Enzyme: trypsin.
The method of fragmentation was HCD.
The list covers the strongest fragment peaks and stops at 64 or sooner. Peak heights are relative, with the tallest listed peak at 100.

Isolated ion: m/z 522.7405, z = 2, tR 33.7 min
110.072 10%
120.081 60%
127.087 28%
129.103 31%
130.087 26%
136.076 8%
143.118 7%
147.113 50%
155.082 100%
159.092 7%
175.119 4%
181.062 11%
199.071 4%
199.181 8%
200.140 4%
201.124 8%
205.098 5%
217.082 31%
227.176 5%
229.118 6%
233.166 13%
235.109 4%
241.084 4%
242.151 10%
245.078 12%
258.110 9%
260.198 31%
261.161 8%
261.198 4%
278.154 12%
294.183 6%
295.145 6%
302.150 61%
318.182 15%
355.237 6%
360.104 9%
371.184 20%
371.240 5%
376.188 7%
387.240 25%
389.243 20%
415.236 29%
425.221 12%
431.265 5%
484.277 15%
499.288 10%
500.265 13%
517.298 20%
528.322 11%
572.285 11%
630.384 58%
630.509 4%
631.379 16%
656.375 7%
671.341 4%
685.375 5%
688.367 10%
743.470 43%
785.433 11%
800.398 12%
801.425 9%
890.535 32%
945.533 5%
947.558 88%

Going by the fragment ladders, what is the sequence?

The precursor's neutral mass is 1043.466 Da, given m/z 522.7405 and charge 2+.

y ladder from the C-terminus, baseline water + proton = 19.018:
y1 147.113: +128.095 = K
y2 278.154: +131.041 = M
y3 425.221: +147.067 = F
y4 572.285: +147.064 = F
y5 685.375: +113.090 = L/I
y6 800.398: +115.023 = D
MH+ minus the last y ion: 244.08 = a gap consistent with D + E, or M(+15.99) + P

The b-ion series, read from the N-terminus, with a start of 1.007 (one proton):
b2 245.078: +244.071 = a gap consistent with D + E, or M(+15.99) + P
b3 360.104: +115.026 = D

Result: {244.071}DLFFMK, incomplete where a mass is shown. L stands for leucine or isoleucine, which have the same mass.

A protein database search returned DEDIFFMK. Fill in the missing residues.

- DE: calculated 244.070, observed 244.071
The whole peptide comes to 1043.463 Da, against 1043.466 measured.

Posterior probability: 99%
Assigned peaks: {"120.081": "F immonium", "147.113": "y1", "217.082": "a2", "129.103": "y1-H2O", "130.087": "y1-NH3", "800.398": "y6", "245.078": "b2", "425.221": "y3", "278.154": "y2", "572.285": "y4", "360.104": "b3", "376.188": "internal DIF", "685.375": "y5"}